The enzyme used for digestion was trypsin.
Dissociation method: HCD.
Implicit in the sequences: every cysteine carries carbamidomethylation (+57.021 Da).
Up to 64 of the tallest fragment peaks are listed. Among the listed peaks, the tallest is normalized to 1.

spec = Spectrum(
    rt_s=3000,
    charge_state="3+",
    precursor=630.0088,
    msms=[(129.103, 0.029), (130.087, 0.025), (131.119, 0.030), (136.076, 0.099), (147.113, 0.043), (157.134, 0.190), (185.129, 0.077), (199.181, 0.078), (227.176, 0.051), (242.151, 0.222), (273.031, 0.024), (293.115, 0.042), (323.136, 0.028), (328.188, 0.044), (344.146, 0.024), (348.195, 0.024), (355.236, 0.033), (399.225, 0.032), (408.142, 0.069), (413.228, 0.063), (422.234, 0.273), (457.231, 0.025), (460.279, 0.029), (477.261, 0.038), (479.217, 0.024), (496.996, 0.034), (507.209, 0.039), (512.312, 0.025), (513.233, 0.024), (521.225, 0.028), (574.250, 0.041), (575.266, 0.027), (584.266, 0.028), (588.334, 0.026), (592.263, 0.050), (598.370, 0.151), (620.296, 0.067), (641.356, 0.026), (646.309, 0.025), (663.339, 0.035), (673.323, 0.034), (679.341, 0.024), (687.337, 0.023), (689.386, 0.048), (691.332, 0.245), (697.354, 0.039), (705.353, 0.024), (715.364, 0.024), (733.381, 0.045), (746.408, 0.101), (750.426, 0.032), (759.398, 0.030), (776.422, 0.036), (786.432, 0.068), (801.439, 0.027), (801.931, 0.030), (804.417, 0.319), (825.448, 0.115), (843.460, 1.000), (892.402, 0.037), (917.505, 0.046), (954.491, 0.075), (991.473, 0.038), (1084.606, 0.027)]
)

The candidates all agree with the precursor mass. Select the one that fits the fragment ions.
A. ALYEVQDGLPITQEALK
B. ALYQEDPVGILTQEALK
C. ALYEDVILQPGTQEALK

Candidate C.

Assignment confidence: 0.99
Explained peaks:
129.103,y1-H2O+
130.087,y1-NH3+
136.076,immonium Y
147.113,y1+
157.134,a2+
185.129,b2+
199.181,int IL-CO
227.176,int IL
242.151,int LQ
293.115,int YE
328.188,int DVI
344.146,int EDV
348.195,b3+
355.236,int ILQ
408.142,int YED
413.228,y8-H2O++
422.234,y8++
457.231,int EDVI
460.279,y4+
477.261,y9-H2O++
507.209,int YEDV
513.233,int PGTQE
521.225,int LYED
574.250,b5-H2O+
584.266,int PGTQEA
588.334,y5+
592.263,b5+
663.339,a6+
673.323,b6-H2O+
689.386,y6+
691.332,b6+
746.408,y7+
776.422,a7+
804.417,b7+
825.448,y8-H2O+
843.460,y8+
917.505,b8+
954.491,y9-NH3+
1084.606,y10+